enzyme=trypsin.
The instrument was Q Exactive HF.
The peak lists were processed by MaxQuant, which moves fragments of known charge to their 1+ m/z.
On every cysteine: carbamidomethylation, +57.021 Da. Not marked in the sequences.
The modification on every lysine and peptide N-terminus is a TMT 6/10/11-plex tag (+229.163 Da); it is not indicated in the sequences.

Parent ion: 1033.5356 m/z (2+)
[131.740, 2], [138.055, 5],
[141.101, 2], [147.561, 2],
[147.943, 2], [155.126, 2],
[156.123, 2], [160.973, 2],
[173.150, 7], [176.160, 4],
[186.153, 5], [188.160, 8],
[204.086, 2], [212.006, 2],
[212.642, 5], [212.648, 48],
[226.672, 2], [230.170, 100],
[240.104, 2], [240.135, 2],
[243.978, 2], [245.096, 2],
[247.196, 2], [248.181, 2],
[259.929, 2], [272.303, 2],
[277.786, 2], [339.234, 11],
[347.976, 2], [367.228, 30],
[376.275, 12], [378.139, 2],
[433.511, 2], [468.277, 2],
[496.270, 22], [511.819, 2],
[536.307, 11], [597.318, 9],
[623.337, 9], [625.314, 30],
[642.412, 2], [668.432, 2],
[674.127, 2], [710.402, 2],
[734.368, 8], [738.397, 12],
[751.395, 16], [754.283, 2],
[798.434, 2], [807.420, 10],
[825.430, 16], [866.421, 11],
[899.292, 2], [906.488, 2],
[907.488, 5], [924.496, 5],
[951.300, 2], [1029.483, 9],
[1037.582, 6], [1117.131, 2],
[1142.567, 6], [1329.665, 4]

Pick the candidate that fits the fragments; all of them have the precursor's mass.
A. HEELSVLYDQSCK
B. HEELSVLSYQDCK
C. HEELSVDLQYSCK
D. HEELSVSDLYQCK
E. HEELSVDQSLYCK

HEELSVLYDQSCK (A). b and y ion matches: 14 for A, 11 for B, 10 for C, 9 for D and 9 for E.

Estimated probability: 99%
Matched peaks:
intact tag 230.170
a1 339.234
b1 367.228
y1 376.275
a2 468.277
b2 496.270
y2 536.307
a3 597.318
y3 623.337
b3 625.314
a4 710.402
y4-NH3 734.368
b4 738.397
y4 751.395
b5-H2O 807.420
b5 825.430
y5 866.421
b6-H2O 906.488
b6 924.496
y6 1029.483
b7 1037.582
y7 1142.567